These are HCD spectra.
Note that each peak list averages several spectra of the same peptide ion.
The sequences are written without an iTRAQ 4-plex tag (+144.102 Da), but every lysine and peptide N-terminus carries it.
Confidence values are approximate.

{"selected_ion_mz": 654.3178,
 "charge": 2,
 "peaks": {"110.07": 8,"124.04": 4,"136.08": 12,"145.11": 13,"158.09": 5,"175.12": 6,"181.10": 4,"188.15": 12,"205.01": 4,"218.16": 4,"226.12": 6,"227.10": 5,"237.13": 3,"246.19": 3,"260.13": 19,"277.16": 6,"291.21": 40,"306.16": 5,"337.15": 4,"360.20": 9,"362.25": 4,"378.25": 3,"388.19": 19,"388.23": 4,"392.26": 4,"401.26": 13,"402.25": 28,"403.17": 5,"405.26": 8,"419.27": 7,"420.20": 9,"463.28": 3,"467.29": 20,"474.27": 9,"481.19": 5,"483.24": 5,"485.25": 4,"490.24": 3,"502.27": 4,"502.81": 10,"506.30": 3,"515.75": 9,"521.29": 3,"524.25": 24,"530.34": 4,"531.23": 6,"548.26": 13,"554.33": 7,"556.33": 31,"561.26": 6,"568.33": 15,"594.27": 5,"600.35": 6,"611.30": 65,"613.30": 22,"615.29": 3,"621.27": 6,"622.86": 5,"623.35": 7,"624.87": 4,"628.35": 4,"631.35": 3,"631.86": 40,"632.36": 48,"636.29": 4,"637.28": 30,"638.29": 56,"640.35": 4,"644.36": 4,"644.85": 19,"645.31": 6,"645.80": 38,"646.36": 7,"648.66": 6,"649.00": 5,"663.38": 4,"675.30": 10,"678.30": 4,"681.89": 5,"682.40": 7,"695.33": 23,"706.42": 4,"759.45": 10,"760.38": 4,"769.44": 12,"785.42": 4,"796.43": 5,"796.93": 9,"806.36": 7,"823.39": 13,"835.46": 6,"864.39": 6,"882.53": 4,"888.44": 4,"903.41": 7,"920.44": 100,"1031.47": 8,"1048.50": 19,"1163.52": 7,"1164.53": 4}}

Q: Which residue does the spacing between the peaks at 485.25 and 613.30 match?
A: Gap: 128.05 | Match: glutamine (Q) | Residue mass: 128.06

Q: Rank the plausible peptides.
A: DQPQFQNMR, 99%

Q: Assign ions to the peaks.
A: 175.12: y1, 306.16: y2, 420.20: y3, 548.26: y4, 695.33: y5, 823.39: y6, 920.44: y7, 1048.50: y8, 260.13: b1, 388.19: b2, 485.25: b3, 613.30: b4, 760.38: b5, 888.44: b6, 158.09: y1-NH3, 403.17: y3-NH3, 531.23: y4-NH3, 678.30: y5-NH3, 806.36: y6-NH3, 903.41: y7-NH3, 1031.47: y8-NH3, 360.20: a2, 645.31: parent-H2O++, 645.80: parent-NH3++, 615.29: int(PQFQN), 145.11: whole tag

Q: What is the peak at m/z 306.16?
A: m/z 306.16 is labelled y2, which refers to the last 2 residues (MR), charge 1+.

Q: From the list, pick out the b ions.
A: b1, b2, b3, b4, b5 and b6.

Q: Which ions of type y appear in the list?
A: y1, y2, y3, y4, y5, y6, y7 and y8.